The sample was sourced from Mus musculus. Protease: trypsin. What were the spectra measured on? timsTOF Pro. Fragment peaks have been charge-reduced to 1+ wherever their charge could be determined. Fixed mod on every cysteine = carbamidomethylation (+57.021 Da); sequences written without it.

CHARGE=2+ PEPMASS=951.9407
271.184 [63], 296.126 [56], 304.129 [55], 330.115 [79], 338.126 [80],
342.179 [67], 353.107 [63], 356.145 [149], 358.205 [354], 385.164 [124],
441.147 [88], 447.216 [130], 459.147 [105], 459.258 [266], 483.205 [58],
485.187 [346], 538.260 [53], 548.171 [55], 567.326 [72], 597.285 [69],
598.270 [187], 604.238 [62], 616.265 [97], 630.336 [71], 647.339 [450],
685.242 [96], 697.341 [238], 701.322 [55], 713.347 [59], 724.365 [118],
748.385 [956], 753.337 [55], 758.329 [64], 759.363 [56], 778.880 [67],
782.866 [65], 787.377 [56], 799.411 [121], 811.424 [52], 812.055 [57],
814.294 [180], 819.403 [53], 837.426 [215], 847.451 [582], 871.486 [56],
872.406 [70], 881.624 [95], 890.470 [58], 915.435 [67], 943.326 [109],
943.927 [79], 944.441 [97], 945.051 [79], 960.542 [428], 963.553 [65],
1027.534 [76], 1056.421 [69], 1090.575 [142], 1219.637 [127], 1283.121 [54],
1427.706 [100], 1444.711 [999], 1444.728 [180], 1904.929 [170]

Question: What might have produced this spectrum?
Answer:
#1 [Gln->pyro-Glu]-QMSEPEEELVTSTTPNK, confident

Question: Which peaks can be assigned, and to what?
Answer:
358.205 y3
459.258 y4
647.339 y6
748.385 y7
847.451 y8
960.542 y9
1444.711 y13
787.377 y14++
330.115 b3
459.147 b4
685.242 b6
814.294 b7
943.326 b8
1056.421 b9
1427.706 y13-NH3
778.880 y14-NH3++
441.147 b4-H2O
356.145 int(EPE)
485.187 int(EPEE)
598.270 int(PEEEL)
697.341 int(PEEELV)

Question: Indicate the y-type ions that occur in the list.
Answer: y3, y4, y6, y7, y8, y9, y13 and y14.